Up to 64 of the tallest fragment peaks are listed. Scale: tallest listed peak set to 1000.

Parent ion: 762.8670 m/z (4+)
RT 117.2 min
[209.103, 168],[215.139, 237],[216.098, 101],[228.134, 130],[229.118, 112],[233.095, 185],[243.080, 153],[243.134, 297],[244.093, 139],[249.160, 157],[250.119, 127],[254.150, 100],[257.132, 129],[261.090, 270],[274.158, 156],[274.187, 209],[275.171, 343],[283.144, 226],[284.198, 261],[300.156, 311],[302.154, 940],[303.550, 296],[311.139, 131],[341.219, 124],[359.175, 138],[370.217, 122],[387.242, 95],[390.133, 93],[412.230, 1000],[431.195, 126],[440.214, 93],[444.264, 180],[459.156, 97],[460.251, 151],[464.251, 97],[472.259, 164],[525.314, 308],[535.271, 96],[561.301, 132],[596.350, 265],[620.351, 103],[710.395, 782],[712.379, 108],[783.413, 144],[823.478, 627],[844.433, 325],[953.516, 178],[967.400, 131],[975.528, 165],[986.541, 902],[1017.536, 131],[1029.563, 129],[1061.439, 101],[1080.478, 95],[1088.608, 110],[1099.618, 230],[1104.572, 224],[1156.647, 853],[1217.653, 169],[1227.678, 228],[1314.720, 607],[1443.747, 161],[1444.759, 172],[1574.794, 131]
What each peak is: 215.139: a2, 243.134: b2, 460.251: y5, 561.301: y6, 844.433: y8
Candidates, best first:
1. IEESDMYLHPDLDTWVIFPWTAGQGK, 0.60
Further peaks fit a co-eluting peptide: MGILGIEMESAGLYLNAIHAGK, charge 3, m/z 763.40; its peaks: 275.171: y3, 302.154: b3, 412.230: y4, 472.259: b5, 525.314: y5, 596.350: y6, 710.395: y7, 823.478: y8, 986.541: y9, 1156.647: y11, 1314.720: y13, 1574.794: y15

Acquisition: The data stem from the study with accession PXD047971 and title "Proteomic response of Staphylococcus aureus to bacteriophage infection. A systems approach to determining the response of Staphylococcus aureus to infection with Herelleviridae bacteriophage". Taxonomy: Staphylococcus aureus. Enzymatic digestion was performed using trypsin. The spectra were recorded on Q Exactive HF.